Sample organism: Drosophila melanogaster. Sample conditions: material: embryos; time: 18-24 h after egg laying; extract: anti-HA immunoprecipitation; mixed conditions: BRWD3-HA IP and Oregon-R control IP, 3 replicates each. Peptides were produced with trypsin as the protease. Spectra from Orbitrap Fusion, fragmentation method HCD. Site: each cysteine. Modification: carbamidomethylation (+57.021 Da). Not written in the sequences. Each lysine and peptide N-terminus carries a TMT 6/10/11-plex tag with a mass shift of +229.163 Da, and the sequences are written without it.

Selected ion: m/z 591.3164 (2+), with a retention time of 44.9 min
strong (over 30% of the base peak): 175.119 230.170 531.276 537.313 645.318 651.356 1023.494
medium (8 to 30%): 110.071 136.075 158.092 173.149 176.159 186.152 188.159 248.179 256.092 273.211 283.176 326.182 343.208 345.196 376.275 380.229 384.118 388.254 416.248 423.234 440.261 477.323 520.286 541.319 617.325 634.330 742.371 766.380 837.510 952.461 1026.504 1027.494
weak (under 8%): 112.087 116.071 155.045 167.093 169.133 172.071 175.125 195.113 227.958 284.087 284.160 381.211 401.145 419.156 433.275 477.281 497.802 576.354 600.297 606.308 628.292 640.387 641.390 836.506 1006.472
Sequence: WDNPPPAR
Confidence: almost certain
Modified residues: only the fixed ones
Formula: C51[13C]4H81N14[15N]O14
Monoisotopic mass: 1180.6192 Da
Error: -0.8 ppm
Matched intensity: 59%
Cleavages seen: 6 of 7
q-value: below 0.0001
Protein match: Serine/arginine repetitive matrix protein 1 (Srrm1, Q6AWQ1)
Protein positions: 555-562
Protein's organism: Drosophila melanogaster
Order not fixed by the main ion series: P6-A7
Identified fragments:
y1: 175.119
y3: 343.208
y4: 440.261
y5: 537.313
y6: 651.356
y6++: 326.182
y7: 766.380
b1: 416.248
b2: 531.276
b3: 645.318
b4: 742.371
y1-NH3: 158.092
y4-NH3: 423.234
y5-NH3: 520.286
y6-NH3: 634.330
b3-NH3: 628.292
a1: 388.254
a3: 617.325
internal PP: 195.113
immonium R-NH3: 112.087
whole tag: 230.170